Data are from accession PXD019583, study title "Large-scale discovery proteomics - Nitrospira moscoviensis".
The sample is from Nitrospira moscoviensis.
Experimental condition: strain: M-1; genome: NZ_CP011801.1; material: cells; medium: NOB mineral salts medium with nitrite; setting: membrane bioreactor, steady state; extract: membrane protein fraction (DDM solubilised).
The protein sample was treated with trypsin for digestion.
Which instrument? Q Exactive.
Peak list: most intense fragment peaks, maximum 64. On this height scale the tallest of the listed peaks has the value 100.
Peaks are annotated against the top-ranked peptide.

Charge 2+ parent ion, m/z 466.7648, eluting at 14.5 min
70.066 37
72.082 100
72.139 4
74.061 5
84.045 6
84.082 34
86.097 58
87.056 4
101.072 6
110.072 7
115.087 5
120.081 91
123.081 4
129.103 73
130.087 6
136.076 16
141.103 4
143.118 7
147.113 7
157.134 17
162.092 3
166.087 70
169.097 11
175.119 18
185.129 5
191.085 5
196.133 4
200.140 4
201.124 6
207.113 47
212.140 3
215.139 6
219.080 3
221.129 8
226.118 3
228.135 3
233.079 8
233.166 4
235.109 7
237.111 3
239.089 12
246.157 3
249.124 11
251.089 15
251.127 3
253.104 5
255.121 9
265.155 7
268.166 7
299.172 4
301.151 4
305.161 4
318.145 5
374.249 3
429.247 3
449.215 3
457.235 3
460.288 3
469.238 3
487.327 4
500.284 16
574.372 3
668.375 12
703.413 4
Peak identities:
- y1, 166.087
- y2, 265.155
- b2, 200.140
- b5, 429.247
- b6, 500.284
- b7^2, 299.172
- b8, 668.375
- int(AP-CO), 141.103
- int(AP), 169.097
- int(GAP), 226.118
- int(PAV), 268.166
- int(ATGA), 301.151
- P immonium, 70.066
- V immonium, 72.082
- T immonium, 74.061
- K-NH3 immonium, 84.082
- F immonium, 120.081
Best match: AKATGAPAVF
Estimated probability: 99%
PTMs: none
Chemical formula: C43H69N11O12
Mass error: +2.5 ppm
Share of listed intensity explained: 48%
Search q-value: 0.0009
Neutral mass: 931.515 Da
Specificity: one end was not made by the enzyme